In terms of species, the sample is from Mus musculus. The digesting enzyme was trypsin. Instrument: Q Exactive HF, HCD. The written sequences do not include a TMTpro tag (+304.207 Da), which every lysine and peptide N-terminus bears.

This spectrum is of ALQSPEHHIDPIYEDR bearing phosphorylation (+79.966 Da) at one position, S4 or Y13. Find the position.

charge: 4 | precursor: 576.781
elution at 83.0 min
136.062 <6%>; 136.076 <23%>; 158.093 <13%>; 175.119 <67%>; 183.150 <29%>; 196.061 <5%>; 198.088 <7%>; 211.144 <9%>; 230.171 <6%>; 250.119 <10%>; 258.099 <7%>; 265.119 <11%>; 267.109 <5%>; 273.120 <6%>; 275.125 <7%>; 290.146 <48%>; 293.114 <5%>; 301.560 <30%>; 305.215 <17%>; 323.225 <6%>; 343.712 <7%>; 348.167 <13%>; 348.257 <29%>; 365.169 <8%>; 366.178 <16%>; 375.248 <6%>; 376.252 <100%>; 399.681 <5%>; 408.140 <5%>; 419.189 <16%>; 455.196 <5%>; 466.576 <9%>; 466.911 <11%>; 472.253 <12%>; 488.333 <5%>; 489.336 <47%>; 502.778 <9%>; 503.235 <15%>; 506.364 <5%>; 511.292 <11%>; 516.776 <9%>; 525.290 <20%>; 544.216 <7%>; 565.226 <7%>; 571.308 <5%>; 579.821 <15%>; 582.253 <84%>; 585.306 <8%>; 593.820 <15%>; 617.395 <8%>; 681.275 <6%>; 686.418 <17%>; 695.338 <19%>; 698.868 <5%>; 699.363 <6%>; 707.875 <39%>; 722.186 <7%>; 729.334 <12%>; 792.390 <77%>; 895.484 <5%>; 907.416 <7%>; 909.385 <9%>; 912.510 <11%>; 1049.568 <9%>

Placement on S4 fits y4 at 582.253, y5 at 695.338 and y6 at 792.390; placement on Y13 does not. ALQS[Phospho]PEHHIDPIYEDR, with S4 as the site.

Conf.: 0.99
Assigned peaks: 136.076 -> imm. Y | 158.093 -> y1-NH3 | 175.119 -> y1 | 183.150 -> int(PI-CO) | 211.144 -> int(PI) | 265.119 -> int(YE-CO) | 267.109 -> int(EH) | 273.120 -> y2-NH3 | 275.125 -> int(HH) | 290.146 -> y2 | 293.114 -> int(YE) | 305.215 -> intact tag | 348.257 -> a1 | 366.178 -> int(HID) | 376.252 -> b1 | 408.140 -> int(YED) | 419.189 -> y3 | 489.336 -> b2 | 503.235 -> int(HHID) | 525.290 -> b7-H3PO4^2 | 565.226 -> y4-NH3 | 582.253 -> y4 | 593.820 -> b8-H3PO4^2 | 617.395 -> b3 | 686.418 -> b4-H3PO4 | 695.338 -> y5 | 707.875 -> b10-H3PO4^2 | 729.334 -> int(PEHHID) | 792.390 -> y6 | 907.416 -> y7 | 912.510 -> b6-H3PO4 | 1049.568 -> b7-H3PO4